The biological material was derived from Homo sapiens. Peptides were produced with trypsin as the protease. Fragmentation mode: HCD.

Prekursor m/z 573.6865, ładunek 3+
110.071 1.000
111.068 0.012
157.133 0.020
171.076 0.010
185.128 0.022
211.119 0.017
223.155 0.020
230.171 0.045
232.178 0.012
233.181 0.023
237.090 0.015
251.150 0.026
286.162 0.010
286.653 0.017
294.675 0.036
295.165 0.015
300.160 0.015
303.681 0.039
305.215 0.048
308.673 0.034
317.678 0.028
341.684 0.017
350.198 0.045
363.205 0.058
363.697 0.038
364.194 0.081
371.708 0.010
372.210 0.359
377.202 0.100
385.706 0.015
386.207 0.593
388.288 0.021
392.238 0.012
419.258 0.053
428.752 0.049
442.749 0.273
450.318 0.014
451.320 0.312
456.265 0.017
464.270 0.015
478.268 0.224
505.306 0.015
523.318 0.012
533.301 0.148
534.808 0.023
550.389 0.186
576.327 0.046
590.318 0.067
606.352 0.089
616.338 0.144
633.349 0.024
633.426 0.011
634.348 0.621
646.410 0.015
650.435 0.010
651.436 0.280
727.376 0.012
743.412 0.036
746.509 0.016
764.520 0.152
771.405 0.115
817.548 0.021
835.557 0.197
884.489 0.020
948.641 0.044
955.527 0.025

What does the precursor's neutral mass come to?
First m/z − 1.00728, then × 3: 1718.038 Da.

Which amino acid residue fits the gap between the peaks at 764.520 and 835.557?
Here the gap is 71.037, a match for alanine (A) with its residue mass of 71.037.

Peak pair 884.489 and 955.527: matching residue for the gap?
The gap comes to 71.038. The residue that fits is alanine (A), residue mass 71.037.

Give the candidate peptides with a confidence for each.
{"[+304.2071]-NNTHLALTVK[+304.2071]": "99%"}

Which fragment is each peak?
{"110.071": "immonium H", "634.348": "b_3", "386.207": "b_4 2+", "451.320": "y_1", "651.436": "y_3", "442.749": "b_5 2+", "478.268": "b_6 2+", "835.557": "y_5", "550.389": "y_2", "764.520": "y_4", "533.301": "b_2", "616.338": "b_3-H2O", "771.405": "b_4", "377.202": "b_4-H2O 2+", "606.352": "a_3", "419.258": "b_1", "305.215": "tag ion", "576.327": "b_8-H2O 2+", "948.641": "y_6", "743.412": "a_4", "251.150": "int(HL)", "955.527": "b_6", "534.808": "b_7 2+", "185.128": "int(LA)", "817.548": "y_5-H2O", "884.489": "b_5", "157.133": "int(LA-CO)", "223.155": "int(HL-CO)", "746.509": "y_4-H2O", "505.306": "a_2", "633.426": "y_3-H2O"}

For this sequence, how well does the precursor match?
A theoretical m/z of 573.6851 puts the error at +2.4 ppm.